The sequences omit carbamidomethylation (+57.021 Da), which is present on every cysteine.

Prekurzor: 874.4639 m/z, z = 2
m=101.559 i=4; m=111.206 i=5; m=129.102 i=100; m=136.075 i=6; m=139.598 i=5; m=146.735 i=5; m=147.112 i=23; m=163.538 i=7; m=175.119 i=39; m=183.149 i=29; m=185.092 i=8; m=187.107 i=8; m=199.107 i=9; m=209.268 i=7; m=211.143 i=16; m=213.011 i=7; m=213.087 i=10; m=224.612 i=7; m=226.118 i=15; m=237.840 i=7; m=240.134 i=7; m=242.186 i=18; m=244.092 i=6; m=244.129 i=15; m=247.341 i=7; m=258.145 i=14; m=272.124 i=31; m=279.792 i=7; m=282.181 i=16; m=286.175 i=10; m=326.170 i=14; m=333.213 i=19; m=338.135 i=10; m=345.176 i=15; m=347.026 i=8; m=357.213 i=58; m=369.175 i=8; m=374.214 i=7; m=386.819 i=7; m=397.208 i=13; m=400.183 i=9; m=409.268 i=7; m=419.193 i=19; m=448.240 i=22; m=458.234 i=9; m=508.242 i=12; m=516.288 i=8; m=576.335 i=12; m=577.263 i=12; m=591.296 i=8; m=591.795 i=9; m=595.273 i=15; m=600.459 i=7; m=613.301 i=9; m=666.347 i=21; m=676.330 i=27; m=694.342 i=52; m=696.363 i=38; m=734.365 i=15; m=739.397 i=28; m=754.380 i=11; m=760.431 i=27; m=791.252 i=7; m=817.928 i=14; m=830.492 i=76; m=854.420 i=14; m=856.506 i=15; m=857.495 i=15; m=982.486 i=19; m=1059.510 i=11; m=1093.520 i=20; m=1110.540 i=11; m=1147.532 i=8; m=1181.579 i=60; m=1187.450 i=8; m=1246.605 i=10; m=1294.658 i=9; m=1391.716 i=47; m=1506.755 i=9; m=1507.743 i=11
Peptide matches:
- IKDPIAQQDYKDSVK | very strong
Formula: C77H126N20O26; Monoisotopic mass: 1746.9152 Da; Mass error: -1.1 ppm; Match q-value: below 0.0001; Residues the ladder does not order: S13-V14
Assignments: 129.10 y1-18 | 1181.58 y10 | 357.21 b3 | 1391.72 y12 | 696.36 y12^2 | 739.40 y6 | 147.11 y1 | 448.24 y4 | 1093.52 y9-17 | 333.21 y3 | 982.49 y8 | 242.19 b2 | 282.18 int(PIA) | 326.17 int(DPI) | 854.42 y7 | 817.93 y14^2 | 397.21 int(DPIA) | 576.34 y5 | 1110.54 y9 | 591.80 y10^2 isotope | 1294.66 y11 | 1506.76 y13 | 591.30 y10^2 | 136.08 imm. Y

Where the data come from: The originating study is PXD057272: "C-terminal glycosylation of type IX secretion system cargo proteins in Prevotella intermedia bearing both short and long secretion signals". Sampled organism(s): Prevotella intermedia ATCC 25611 = DSM 20706. Conditions of this sample: strain: ATCC 25611; medium: brain-heart infusion and tryptic soy broth with hemin, vitamin K and cysteine; time: 24 h growth. Proteins were subjected to digestion with trypsin. Measured on Orbitrap Fusion Lumos.